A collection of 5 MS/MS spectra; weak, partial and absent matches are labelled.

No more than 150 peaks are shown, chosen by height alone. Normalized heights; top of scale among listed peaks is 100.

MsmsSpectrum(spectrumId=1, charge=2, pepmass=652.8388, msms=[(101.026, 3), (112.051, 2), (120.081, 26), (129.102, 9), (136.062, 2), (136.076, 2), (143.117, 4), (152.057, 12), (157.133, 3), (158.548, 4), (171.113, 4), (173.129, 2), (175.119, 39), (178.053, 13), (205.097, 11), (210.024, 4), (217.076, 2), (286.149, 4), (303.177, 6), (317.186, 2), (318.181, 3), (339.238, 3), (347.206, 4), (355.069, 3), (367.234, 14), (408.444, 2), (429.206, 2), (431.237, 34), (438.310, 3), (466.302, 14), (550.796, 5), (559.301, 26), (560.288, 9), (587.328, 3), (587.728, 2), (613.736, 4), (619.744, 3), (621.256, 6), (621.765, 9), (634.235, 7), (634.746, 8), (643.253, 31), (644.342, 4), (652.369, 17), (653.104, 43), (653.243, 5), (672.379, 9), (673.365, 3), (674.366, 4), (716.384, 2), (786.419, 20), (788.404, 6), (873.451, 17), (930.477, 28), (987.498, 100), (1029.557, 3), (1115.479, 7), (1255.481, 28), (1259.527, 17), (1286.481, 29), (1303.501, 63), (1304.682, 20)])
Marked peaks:
y1	175.119
y2	303.177
y4	431.237
y6	672.379
y7	786.419
y8	873.451
y9	930.477
y10	987.498
y11(2+)	550.796
b2	205.097
b3	318.181
y2-NH3	286.149
internal-GI-CO	143.117
internal-GI	171.113
imm(F)	120.081
Best match: FGIGGSNLQGAQR, probability 0.99
Share of listed intensity explained: 40%
Backbone bonds with an ion: 9 of 12

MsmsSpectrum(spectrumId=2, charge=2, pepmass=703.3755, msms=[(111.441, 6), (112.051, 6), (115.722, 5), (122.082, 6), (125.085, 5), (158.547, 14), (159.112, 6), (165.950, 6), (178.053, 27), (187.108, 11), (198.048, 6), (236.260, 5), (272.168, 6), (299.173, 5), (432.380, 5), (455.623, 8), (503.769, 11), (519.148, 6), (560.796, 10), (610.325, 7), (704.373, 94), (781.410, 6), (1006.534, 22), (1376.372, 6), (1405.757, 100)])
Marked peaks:
y8	1006.534
y8(2+)	503.769
y9(2+)	560.796
y10(2+)	610.325
b2	187.108
a2	159.112
Best match: SVVNPQFKETTR, probability 0.90
Share of listed intensity explained: 17%
Backbone bonds with an ion: 3 of 11

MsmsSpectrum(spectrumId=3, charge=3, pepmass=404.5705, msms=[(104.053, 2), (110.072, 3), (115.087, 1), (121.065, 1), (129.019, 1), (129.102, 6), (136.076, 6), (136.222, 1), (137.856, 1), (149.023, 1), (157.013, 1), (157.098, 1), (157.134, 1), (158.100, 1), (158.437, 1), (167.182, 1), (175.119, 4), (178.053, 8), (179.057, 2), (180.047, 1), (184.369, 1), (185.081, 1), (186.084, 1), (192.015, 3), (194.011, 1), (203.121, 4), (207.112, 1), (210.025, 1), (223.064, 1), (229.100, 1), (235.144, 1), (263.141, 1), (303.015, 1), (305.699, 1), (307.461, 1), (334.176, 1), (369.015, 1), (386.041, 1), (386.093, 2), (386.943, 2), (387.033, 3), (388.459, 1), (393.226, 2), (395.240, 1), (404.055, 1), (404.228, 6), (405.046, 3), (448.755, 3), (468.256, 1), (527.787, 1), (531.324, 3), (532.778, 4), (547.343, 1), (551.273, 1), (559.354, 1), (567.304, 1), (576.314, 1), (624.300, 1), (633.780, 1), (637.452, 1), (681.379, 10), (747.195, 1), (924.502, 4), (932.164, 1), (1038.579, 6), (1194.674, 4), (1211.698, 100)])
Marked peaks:
y1	175.119
y5	531.324
b2	157.098
b6	681.379
b9	924.502
y9-NH3	1038.579
a2	129.102
parent	1211.698
Best match: GVRRPDGSVIR, probability 0.90
Share of listed intensity explained: 61%
Backbone bonds with an ion: 4 of 10

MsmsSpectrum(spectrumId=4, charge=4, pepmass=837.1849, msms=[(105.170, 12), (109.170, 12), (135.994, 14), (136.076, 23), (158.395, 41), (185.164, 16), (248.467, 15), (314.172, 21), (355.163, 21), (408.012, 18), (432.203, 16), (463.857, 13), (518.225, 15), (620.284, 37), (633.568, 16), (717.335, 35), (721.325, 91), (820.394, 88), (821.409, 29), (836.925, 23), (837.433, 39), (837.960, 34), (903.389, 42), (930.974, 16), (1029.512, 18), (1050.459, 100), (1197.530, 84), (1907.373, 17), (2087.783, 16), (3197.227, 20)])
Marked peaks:
y5	620.284
y6	721.325
y7	820.394
a2	185.164
internal-PEQ	355.163
internal-PEQY	518.225
imm(Y)	136.076
Best match: VIGC(+57.02)LLEKQVTTPEQYPLSVNGVVTAC(+57.02)NQK, probability 0.60

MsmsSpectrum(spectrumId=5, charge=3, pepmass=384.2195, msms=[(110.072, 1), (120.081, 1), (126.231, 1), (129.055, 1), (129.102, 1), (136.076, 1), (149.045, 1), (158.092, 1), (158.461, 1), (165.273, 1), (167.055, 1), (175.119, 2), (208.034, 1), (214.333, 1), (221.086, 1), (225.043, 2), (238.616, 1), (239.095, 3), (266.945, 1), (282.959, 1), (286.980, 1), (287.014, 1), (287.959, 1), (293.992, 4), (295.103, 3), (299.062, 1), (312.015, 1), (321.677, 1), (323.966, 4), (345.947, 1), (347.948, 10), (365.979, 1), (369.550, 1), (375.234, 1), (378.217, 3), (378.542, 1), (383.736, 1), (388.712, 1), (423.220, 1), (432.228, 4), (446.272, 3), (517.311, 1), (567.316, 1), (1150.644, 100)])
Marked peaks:
y1	175.119
y3	375.234
y4	446.272
y5	517.311
b7(2+)	388.712
b8(2+)	432.228
y1-NH3	158.092
b8-H2O(2+)	423.220
parent-H2O(3+)	378.217
parent-NH3(3+)	378.542
parent	1150.644
imm(Y)	136.076
Best match: RRGYTAASIR, probability 0.90
Share of listed intensity explained: 74%
Backbone bonds with an ion: 5 of 9

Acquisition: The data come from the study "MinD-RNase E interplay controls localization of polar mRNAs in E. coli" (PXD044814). The sample was obtained from Escherichia coli. Minicells purified and lysed; anti-GFP pull-down of MS2-GFP-bound mRNA-protein complexes; on-bead trypsin digestion, C18 stage tips; nano-UPLC (Easy-nLC1000) 240-min gradient on Q Exactive Plus, HCD; MaxQuant/Perseus analysis. Proteins were digested with trypsin. For these measurements the instrument was Q Exactive Plus. The peak lists were processed by MaxQuant, which moves fragments of known charge to their 1+ m/z.